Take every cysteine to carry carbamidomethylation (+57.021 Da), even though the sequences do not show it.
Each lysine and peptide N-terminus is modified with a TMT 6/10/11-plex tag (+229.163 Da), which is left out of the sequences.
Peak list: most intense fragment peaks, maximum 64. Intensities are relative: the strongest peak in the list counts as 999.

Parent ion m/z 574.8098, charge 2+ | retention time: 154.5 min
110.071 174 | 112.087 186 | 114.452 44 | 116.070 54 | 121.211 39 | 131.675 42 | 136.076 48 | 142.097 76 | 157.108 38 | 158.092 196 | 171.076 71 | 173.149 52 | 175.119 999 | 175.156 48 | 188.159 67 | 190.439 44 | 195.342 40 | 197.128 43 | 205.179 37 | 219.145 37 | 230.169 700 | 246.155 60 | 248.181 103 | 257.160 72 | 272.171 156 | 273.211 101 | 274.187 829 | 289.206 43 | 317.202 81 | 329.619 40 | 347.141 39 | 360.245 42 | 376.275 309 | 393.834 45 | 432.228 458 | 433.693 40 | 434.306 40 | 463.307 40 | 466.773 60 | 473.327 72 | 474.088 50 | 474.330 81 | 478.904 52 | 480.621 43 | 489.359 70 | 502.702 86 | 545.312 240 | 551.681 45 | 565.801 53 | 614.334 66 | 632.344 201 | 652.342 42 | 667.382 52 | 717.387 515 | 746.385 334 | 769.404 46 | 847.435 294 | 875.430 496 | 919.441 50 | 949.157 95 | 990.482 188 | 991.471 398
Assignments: imm(R-NH3) at 112.087 | y1-H2O+ at 157.108 | y1-NH3+ at 158.092 | y1+ at 175.119 | cleaved tag at 230.169 | y2-NH3+ at 257.160 | y2+ at 274.187 | a1+ at 289.206 | b1+ at 317.202 | b2+ at 432.228 | b3+ at 545.312 | precursor-H2O++ at 565.801 | b4-H2O+ at 614.334 | b4+ at 632.344 | y6+ at 717.387 | b5+ at 746.385 | a6+ at 847.435 | b6+ at 875.430
Peptide matches:
  SDLSNEVR (0.99)
Modifications: only the fixed ones
Precursor mass error: +1.3 ppm
Share of listed intensity explained: 63%
Bond coverage: 7 of 7
Measured neutral mass: 1147.605 Da
Order not fixed by the main ion series: none

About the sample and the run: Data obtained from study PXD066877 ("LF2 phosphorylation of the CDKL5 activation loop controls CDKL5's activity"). Sample from Chlamydomonas reinhardtii. The study asks how the kinase CDKL5 (LF5) is activated by LF2 and how its loss changes cilia in Chlamydomonas. Purified flagella from wild type and lf5 mutant cells, along with CDKL5 mutant and rescued strains, were compared by TMT-labelled proteomics and phosphoproteomics. Each run holds a TMT mix of several strains. Sample conditions: method: TMT 6-plex, Q Exactive Plus. The proteins had been digested by trypsin. How were the ions fragmented? By HCD.